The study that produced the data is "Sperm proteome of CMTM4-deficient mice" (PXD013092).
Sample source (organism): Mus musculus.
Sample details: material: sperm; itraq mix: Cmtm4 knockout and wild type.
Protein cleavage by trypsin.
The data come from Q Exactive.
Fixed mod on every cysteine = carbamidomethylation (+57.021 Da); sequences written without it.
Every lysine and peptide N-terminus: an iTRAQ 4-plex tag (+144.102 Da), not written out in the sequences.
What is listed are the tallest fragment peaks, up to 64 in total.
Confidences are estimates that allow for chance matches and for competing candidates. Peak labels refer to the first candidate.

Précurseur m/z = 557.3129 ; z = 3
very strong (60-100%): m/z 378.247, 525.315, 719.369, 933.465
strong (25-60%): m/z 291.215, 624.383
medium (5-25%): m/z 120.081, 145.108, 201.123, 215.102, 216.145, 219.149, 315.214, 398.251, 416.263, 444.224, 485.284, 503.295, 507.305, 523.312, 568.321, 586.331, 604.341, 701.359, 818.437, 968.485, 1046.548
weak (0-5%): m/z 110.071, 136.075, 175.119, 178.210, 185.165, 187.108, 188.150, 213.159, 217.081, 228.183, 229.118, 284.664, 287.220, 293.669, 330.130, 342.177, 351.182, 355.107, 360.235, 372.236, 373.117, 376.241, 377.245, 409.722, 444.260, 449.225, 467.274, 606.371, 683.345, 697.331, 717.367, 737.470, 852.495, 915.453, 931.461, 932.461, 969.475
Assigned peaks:
immonium F: 120.081
cleaved tag: 145.108
internal IV-CO: 185.165
internal DV-CO: 187.108
a1: 188.150
internal VT: 201.123
internal IV: 213.159
internal DV: 215.102
b1: 216.145
internal TD: 217.081
internal DI: 229.118
a2: 287.220
y1: 291.215
b2: 315.214
internal DVD: 330.130
y2-H2O: 360.235
y2: 378.247
b3-H2O: 398.251
b3: 416.263
b4-H2O: 485.284
b4: 503.295
y3-H2O: 507.305
y3: 525.315
b5-H2O: 586.331
b5: 604.341
y4-H2O: 606.371
y4: 624.383
b6-H2O: 701.359
b6: 719.369
y5: 737.470
b7: 818.437
y6: 852.495
b8-H2O: 915.453
b8: 933.465
b9: 1046.548
Best candidate: AVTSTDVDIVFSK (99%)
Molecular formula: C69[13C]6H124N16[15N]2O24 | Monoisotopic mass: 1668.9178 Da | Mass error: -0.5 ppm | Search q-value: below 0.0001 | From protein: Tubulin polymerization-promoting protein family member 2 (Tppp2, Q0P5Y3) | Position in protein: 44-56 | Measured neutral mass: 1668.917 Da | Residues the ladder does not order: none